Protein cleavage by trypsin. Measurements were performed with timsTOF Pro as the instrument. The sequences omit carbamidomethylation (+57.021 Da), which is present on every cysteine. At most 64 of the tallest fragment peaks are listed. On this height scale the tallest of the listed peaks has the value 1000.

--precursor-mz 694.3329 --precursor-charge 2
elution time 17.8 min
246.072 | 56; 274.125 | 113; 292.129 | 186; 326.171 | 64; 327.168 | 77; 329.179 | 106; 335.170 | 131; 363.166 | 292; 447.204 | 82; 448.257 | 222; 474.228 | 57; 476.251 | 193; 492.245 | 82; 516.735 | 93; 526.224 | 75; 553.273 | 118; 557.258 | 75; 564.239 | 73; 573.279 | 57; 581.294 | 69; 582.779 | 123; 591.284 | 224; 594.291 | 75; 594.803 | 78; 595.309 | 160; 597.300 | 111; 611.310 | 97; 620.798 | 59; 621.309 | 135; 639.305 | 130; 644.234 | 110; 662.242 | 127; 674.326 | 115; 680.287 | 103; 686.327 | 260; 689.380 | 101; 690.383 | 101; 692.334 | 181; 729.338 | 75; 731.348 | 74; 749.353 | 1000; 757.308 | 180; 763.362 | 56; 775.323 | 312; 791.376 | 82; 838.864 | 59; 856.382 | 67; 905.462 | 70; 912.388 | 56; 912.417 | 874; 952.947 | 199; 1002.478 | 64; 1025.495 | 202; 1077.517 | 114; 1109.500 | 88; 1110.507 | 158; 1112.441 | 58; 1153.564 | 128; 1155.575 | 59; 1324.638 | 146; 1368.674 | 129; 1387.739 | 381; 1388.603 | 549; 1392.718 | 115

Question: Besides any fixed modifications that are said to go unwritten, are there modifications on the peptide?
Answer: The answer is no.

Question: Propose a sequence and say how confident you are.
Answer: FSGALYGTWTER (confident, 99%)

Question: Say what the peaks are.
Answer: 292.129 is b3, 329.179 is internal-SGAL, 335.170 is a4, 363.166 is b4, 448.257 is a5, 476.251 is b5, 573.279 is y4-18, 591.284 is y4, 620.798 is y11(2+), 621.309 is b6-18, 639.305 is b6, 674.326 is y5-18, 692.334 is y5, 731.348 is y6-18, 749.353 is y6, 912.417 is y7, 1025.495 is y8, 1153.564 is y10

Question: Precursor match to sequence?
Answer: Since the calculated m/z is 694.3357, the error works out to -4.0 ppm.

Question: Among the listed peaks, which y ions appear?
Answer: y4, y5, y6, y7, y8, y10 and y11.